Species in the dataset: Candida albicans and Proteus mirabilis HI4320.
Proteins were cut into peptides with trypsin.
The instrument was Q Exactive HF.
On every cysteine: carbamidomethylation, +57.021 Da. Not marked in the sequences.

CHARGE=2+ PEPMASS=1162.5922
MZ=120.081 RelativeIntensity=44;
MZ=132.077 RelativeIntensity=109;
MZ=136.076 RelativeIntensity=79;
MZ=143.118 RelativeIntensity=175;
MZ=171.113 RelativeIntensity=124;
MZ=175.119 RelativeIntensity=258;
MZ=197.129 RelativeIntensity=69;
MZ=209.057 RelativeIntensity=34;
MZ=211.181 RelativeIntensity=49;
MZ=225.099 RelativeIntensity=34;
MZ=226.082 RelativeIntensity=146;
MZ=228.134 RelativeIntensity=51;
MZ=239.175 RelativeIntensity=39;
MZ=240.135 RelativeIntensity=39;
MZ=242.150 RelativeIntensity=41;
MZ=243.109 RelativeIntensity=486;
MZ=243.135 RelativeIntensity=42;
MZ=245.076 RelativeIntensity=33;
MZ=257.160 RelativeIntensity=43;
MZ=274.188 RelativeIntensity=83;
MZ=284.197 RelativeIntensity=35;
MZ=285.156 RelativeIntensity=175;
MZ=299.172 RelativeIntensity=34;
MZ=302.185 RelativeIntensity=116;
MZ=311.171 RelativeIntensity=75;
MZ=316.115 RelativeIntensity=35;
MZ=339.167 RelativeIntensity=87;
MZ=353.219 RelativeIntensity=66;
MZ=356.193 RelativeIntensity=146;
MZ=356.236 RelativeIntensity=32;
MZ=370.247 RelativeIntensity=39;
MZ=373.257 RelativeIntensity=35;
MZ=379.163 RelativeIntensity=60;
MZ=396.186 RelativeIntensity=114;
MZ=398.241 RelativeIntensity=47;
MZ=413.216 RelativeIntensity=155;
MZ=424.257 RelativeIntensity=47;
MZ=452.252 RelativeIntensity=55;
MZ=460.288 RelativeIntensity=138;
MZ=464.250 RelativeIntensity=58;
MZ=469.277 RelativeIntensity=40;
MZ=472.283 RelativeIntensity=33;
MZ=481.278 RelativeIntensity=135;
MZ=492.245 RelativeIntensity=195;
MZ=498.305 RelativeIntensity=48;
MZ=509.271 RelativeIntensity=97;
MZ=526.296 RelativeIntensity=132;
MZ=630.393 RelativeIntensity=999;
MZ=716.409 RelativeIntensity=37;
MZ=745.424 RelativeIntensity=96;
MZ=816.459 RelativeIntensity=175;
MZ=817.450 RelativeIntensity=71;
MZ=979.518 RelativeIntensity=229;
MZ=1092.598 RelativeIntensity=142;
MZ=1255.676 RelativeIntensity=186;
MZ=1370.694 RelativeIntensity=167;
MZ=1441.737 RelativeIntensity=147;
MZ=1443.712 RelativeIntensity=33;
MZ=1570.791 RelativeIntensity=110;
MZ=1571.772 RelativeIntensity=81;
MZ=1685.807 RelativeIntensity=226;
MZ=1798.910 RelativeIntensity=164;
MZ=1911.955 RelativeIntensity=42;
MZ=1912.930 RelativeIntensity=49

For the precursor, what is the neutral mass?
With 1.00728 as the proton mass, (m/z − 1.00728) × 2 = 2323.170 Da.

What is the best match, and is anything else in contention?
GLNQLLDEADYLYADGISVVR (high, 99%)

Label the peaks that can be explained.
175.12 (y(1)+) | 274.19 (y(2)+) | 373.26 (y(3)+) | 460.29 (y(4)+) | 630.39 (y(6)+) | 745.42 (y(7)+) | 816.46 (y(8)+) | 979.52 (y(9)+) | 1092.60 (y(10)+) | 1255.68 (y(11)+) | 1370.69 (y(12)+) | 1441.74 (y(13)+) | 1570.79 (y(14)+) | 1685.81 (y(15)+) | 1798.91 (y(16)+) | 1911.96 (y(17)+) | 171.11 (b(2)+) | 285.16 (b(3)+) | 413.22 (b(4)+) | 526.30 (b(5)+) | 356.24 (y(3)-NH3+) | 396.19 (b(4)-NH3+) | 509.27 (b(5)-NH3+) | 143.12 (a(2)+) | 257.16 (a(3)+) | 498.31 (a(5)+) | 228.13 (int. LN) | 242.15 (int. QL) | 243.11 (int. NQ) | 245.08 (int. DE) | 316.12 (int. DEA) | 356.19 (int. LNQ) | 469.28 (int. LNQL) | 136.08 (imm Y)

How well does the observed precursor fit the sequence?
+0.1 ppm, based on a calculated m/z of 1162.5921.